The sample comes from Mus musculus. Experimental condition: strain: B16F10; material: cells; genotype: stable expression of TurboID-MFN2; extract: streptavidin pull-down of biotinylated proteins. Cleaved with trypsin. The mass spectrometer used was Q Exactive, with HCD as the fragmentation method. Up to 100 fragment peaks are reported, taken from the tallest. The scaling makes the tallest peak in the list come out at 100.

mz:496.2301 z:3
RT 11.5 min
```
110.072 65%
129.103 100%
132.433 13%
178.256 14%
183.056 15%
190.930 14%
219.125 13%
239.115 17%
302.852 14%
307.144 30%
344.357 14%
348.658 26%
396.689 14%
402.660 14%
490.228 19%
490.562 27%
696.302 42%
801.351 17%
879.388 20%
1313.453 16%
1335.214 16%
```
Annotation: 129.103: y1-H2O, 110.072: Imm-H, 696.302: y5, 307.144: y2, 490.562: prec-NH3^3, 348.658: y5^2, 490.228: prec-H2O^3, 239.115: b2
Top hit: HTHTGEKPYEC(+57.02)K
P(correct): 90%
Mods: carbamidomethylation on C11
Calculated mass: 1485.6671 Da
Mass error: +0.9 ppm
Intensity explained: 63%
Protein: OTTMUSG00000016588 protein (Zfp970, Q08BU3)
Location: 235-246
Organism: Mus musculus
Precursor neutral mass: 1485.668 Da